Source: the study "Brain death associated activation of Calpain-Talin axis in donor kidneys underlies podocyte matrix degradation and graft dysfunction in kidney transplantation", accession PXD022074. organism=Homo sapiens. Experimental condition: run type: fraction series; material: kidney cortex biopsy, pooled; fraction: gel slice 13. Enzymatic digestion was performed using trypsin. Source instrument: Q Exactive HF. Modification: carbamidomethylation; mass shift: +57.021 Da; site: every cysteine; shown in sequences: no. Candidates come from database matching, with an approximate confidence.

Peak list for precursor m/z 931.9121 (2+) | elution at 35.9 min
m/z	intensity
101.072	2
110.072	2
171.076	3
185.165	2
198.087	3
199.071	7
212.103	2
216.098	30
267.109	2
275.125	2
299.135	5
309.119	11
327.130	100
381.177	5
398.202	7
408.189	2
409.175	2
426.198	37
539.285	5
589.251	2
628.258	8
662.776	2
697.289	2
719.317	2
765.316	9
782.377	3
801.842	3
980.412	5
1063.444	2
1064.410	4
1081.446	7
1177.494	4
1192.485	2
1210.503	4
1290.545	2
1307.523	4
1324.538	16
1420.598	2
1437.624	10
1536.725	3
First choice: [Delta:H(2)C(2)]-DGQVINETSQHHDDLE - 85% or something unlisted - 15%
Calculated monoisotopic mass: 1861.8078 Da
Explained intensity: 91%
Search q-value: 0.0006
Source protein: Vimentin (VIM, P08670)
Protein's organism: Homo sapiens
Precursor neutral mass: 1861.810 Da
Order not fixed by the main ion series: D1-G2, S9-Q10, H12-D14, L15-E16
Annotation:
101.072 → immonium Q
110.072 → immonium H
171.076 → a2
198.087 → internal SQ-H2O
199.071 → b2
216.098 → internal SQ
275.125 → internal HH
299.135 → a3
309.119 → b3-H2O
327.130 → b3
398.202 → a4
408.189 → b4-H2O
409.175 → b4-NH3
426.198 → b4
539.285 → b5
628.258 → y5
662.776 → y11++
719.317 → y12++
765.316 → y6
782.377 → b7
801.842 → b14++
980.412 → y8
1063.444 → y9-H2O
1081.446 → y9
1192.485 → y10-H2O
1210.503 → y10
1307.523 → y11-NH3
1324.538 → y11
1420.598 → y12-NH3
1437.624 → y12